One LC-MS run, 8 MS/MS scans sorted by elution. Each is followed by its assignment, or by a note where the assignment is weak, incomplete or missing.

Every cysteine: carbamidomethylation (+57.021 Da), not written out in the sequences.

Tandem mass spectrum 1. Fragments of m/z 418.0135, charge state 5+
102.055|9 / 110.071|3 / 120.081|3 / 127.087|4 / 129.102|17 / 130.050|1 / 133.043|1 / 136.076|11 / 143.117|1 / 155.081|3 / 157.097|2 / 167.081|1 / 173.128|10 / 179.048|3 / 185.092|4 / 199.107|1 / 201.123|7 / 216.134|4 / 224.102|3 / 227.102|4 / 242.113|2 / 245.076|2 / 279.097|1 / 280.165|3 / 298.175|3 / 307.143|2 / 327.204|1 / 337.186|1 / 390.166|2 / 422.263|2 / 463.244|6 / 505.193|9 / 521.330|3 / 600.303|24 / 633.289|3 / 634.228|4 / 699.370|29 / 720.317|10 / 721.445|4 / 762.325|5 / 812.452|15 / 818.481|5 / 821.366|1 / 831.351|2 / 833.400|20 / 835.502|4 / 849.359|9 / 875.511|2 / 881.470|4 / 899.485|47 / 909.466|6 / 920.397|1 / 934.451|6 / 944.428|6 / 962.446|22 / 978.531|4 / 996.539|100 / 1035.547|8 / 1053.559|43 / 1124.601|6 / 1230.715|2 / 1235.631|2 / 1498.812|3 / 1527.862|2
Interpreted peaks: 996.539 -> y8 | 899.485 -> y7 | 1053.559 -> y9 | 699.370 -> y5 | 600.303 -> y4 | 962.446 -> b8 | 833.400 -> b7 | 812.452 -> y6 | 136.076 -> immonium Y | 173.128 -> a2 | 505.193 -> internal PEYD | 102.055 -> immonium E | 1035.547 -> y9-H2O | 201.123 -> b2 | 463.244 -> y3 | 944.428 -> b8-H2O | 1124.601 -> y10 | 934.451 -> y16-H2O^2+ | 185.092 -> internal PS | 127.087 -> internal GP-CO | 227.102 -> internal PE | 216.134 -> internal SK | 881.470 -> y7-H2O | 978.531 -> y8-H2O | 179.048 -> y1 | 224.102 -> internal GPS-H2O | 110.071 -> immonium H | 521.330 -> internal VHRK | 155.081 -> internal GP | 298.175 -> internal PSI | 280.165 -> internal PSI-H2O | 157.097 -> internal PS-CO | 242.113 -> internal GPS | 422.263 -> internal HRK | 245.076 -> internal DE | 390.166 -> internal PEY | 1235.631 -> y11-H2O | 307.143 -> y2 | 167.081 -> internal PS-H2O | 279.097 -> internal YD | 199.107 -> internal PE-CO | 133.043 -> immonium C(cam)
Peptide: ISKPEYDEAGPSIVHRKC [almost certain]
PTMs: only the fixed ones | Matched intensity: 83% | Bond coverage: 12 of 17 | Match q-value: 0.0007

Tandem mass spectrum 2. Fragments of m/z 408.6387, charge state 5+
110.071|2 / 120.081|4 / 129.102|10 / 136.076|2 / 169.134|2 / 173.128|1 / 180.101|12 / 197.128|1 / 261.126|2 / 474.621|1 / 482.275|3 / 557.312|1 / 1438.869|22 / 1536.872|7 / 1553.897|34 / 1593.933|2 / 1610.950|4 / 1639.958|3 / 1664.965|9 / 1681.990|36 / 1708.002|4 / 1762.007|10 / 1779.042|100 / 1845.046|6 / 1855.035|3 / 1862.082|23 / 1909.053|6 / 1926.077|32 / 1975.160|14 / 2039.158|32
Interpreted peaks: 1779.042 -> y15 | 1681.990 -> y14 | 1553.897 -> y13 | 2039.158 -> precursor | 1926.077 -> y16 | 1862.082 -> y16-CH4SO | 1438.869 -> y12 | 1762.007 -> y15-NH3 | 1664.965 -> b14 | 1536.872 -> y13-NH3 | 1909.053 -> y16-NH3 | 261.126 -> b2 | 197.128 -> b2-CH4SO
Peptide: IM[+15.9949]PKDIQLARRIRGERA [highly likely]
PTMs: oxidation on M2 | Matched intensity: 81% | Bond coverage: 6 of 16 | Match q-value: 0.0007

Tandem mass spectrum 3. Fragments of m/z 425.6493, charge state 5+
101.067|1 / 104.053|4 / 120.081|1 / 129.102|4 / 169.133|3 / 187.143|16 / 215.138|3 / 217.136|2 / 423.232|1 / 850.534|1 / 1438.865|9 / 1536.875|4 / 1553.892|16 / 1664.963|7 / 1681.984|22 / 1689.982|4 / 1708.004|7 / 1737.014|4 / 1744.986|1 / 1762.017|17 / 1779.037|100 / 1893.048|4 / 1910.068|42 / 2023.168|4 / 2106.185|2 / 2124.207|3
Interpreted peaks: 1779.037 -> y15 | 1910.068 -> y16 | 1681.984 -> y14 | 1762.017 -> y15-NH3 | 187.143 -> a2 | 1553.892 -> y13 | 1438.865 -> y12 | 1664.963 -> y14-NH3 | 1893.048 -> y16-NH3 | 104.053 -> immonium M | 2023.168 -> y17 | 2124.207 -> precursor | 215.138 -> b2
Peptide: TIMPKDIQLARRIRGERA [highly likely]
PTMs: none | Matched intensity: 87% | Bond coverage: 6 of 17 | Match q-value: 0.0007

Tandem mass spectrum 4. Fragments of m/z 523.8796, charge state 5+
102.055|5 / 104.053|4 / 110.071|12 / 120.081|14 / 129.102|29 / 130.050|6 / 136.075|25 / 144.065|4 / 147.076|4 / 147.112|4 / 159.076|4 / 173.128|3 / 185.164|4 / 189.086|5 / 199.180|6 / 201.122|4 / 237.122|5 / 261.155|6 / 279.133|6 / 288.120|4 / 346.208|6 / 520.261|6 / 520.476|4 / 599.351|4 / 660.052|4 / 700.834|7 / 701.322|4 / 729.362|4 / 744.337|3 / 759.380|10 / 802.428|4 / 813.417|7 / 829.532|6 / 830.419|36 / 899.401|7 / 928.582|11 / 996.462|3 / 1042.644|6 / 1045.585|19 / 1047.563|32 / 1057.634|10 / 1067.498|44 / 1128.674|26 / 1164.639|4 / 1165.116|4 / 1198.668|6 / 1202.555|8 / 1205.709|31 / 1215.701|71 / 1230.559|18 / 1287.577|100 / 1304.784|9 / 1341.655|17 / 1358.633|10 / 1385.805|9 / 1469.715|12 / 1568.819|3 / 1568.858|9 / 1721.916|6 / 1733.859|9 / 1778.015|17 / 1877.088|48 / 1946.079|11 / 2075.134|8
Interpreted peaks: 1287.577 -> b12 | 1215.701 -> y11 | 1067.498 -> b10 | 129.102 -> y1-H2O | 1128.674 -> y10 | 136.075 -> immonium Y | 1230.559 -> b11 | 120.081 -> immonium F | 110.071 -> immonium H | 928.582 -> y8 | 1057.634 -> y9 | 1385.805 -> y13 | 899.401 -> b8 | 700.834 -> b13^2+ | 829.532 -> y7 | 1198.668 -> y11-NH3 | 130.050 -> b1 | 346.208 -> y3 | 102.055 -> a1 | 189.086 -> a2 | 201.122 -> internal LS | 147.112 -> y1 | 520.476 -> precursor-NH3^5+ | 159.076 -> internal SA | 1164.639 -> y21^2+ | 599.351 -> y11-H2O^2+ | 288.120 -> b3 | 173.128 -> internal LS-CO | 996.462 -> b9
Peptide: [+42.0106]-SSAHFNRGPAYGLSAEVKNKLAQK [almost certain]
PTMs: acetylation on the N-terminus | Matched intensity: 55% | Bond coverage: 14 of 23 | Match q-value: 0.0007

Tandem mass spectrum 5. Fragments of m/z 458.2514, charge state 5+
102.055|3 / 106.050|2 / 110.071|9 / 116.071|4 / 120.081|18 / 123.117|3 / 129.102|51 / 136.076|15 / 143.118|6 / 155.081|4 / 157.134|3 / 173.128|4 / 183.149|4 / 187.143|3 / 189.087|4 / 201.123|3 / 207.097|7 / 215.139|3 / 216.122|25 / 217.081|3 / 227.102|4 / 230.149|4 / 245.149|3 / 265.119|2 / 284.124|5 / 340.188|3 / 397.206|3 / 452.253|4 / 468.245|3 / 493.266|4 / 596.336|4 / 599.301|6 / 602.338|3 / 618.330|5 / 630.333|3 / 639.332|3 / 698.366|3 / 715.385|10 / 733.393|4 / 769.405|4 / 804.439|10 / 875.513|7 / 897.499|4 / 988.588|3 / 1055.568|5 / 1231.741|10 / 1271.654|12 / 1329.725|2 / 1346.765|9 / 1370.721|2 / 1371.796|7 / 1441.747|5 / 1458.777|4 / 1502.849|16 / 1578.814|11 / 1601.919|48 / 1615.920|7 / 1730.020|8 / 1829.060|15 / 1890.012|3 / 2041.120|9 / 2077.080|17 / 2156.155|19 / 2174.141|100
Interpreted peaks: 2174.141 -> y21 | 2077.080 -> y20 | 136.076 -> immonium Y | 1271.654 -> y12 | 1578.814 -> y15 | 110.071 -> immonium H | 207.097 -> y2 | 599.301 -> y5 | 1055.568 -> y10 | 1441.747 -> y14 | 284.124 -> internal PGE | 596.336 -> internal PGELAK | 183.149 -> a2 | 897.499 -> y8 | 189.087 -> y2-H2O | 769.405 -> y7 | 102.055 -> immonium E | 397.206 -> b4 | 698.366 -> y6 | 468.245 -> internal PGELA | 106.050 -> y1 | 1370.721 -> y13
Peptide: LPGELAKHAVSEGTKAVTKYTS [almost certain]
PTMs: none | Matched intensity: 39% | Bond coverage: 14 of 21 | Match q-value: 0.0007

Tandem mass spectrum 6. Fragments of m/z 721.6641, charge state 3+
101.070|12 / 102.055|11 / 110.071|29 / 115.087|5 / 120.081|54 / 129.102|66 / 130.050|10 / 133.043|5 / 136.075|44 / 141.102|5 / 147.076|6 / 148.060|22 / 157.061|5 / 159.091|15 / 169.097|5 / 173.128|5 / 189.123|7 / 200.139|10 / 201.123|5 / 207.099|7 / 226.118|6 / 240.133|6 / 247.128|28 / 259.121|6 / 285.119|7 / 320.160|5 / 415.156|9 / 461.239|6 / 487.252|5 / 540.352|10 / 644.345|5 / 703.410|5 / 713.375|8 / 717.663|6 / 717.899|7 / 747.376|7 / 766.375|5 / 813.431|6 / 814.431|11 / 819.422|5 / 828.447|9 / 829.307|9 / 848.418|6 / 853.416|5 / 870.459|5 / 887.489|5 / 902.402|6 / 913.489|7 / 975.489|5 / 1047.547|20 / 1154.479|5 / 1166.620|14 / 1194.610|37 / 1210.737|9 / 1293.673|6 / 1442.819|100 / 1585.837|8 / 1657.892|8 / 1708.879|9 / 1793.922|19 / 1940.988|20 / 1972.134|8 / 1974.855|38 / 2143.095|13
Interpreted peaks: 136.075 -> immonium Y | 1974.855 -> b16 | 110.071 -> immonium H | 415.156 -> b6^2+ | 829.307 -> b6 | 189.123 -> y2 | 902.402 -> b14^2+ | 133.043 -> immonium C(cam) | 1154.479 -> b9
Peptide: [+42.0106]-MHRDSCPLDCKVYVGNLG [about even]

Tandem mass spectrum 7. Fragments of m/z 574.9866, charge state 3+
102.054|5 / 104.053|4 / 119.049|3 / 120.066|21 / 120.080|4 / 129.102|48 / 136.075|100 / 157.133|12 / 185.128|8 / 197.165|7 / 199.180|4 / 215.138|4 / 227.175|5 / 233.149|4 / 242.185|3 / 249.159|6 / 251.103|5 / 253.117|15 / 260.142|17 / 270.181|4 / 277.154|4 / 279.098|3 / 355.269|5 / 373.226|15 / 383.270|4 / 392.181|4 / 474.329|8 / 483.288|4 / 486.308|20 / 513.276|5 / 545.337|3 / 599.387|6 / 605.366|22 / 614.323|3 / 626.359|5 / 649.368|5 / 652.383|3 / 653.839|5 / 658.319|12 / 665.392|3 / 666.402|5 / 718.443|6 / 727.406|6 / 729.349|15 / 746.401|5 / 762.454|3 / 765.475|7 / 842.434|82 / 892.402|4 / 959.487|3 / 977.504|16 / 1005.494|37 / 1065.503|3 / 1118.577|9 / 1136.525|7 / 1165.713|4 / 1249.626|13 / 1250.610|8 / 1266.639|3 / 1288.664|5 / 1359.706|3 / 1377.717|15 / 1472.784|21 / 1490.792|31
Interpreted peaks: 136.075 -> immonium Y | 842.434 -> b8 | 1005.494 -> b9 | 1490.792 -> b13 | 605.366 -> y5 | 120.066 -> y1 | 1472.784 -> b13-H2O | 486.308 -> internal LMKI | 260.142 -> internal MK | 977.504 -> a9 | 373.226 -> internal LMK | 1377.717 -> b12 | 1249.626 -> b11 | 157.133 -> a2 | 1118.577 -> b10 | 185.128 -> b2 | 474.329 -> y4 | 718.443 -> y6 | 249.159 -> internal YL-CO | 727.406 -> b7 | 513.276 -> b5 | 626.359 -> b6 | 102.054 -> y1-H2O | 251.103 -> internal DY-CO | 355.269 -> internal KIL | 227.175 -> internal IL | 104.053 -> immonium M | 199.180 -> internal IL-CO | 215.138 -> y2-H2O | 392.181 -> internal DYL | 277.154 -> internal YL | 233.149 -> y2 | 1359.706 -> b12-H2O | 279.098 -> internal DY | 242.185 -> internal KI
Peptide: LAGRDLTDYLMKILT [almost certain]
PTMs: none | Matched intensity: 72% | Bond coverage: 11 of 14 | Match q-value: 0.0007

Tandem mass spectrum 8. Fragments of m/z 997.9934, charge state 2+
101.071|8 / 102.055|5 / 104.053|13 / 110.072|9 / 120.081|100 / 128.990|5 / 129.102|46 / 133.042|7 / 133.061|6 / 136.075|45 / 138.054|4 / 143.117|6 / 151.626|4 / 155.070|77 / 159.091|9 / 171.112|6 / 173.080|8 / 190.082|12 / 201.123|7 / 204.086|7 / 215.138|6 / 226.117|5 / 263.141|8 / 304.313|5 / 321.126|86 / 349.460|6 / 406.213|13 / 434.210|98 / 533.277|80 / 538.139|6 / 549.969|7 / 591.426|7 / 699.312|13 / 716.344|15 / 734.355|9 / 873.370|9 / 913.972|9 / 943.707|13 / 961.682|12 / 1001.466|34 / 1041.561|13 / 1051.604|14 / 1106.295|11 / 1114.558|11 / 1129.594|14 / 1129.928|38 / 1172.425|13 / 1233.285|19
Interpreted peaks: 120.081 -> immonium F | 434.210 -> b3 | 321.126 -> b2 | 533.277 -> b4 | 1001.466 -> y15 | 716.344 -> b6-H2O | 406.213 -> a3 | 104.053 -> immonium M | 190.082 -> y3 | 1114.558 -> y16 | 734.355 -> b6 | 873.370 -> y14 | 143.117 -> internal GL-CO | 171.112 -> internal GL | 133.061 -> y2
Peptide: [+42.0106]-MFLVNSFLKGGGGGGGGGGLGGG [highly likely]
PTMs: acetylation on the N-terminus | Matched intensity: 52% | Bond coverage: 9 of 22 | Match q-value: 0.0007

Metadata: The analysed material came from Mus musculus. Experimental condition: extract: 80% acetonitrile supernatant, HLB solid phase extraction, reduced and alkylated peptides. These peptides were analyzed without prior protease digestion. Data acquired on Q Exactive.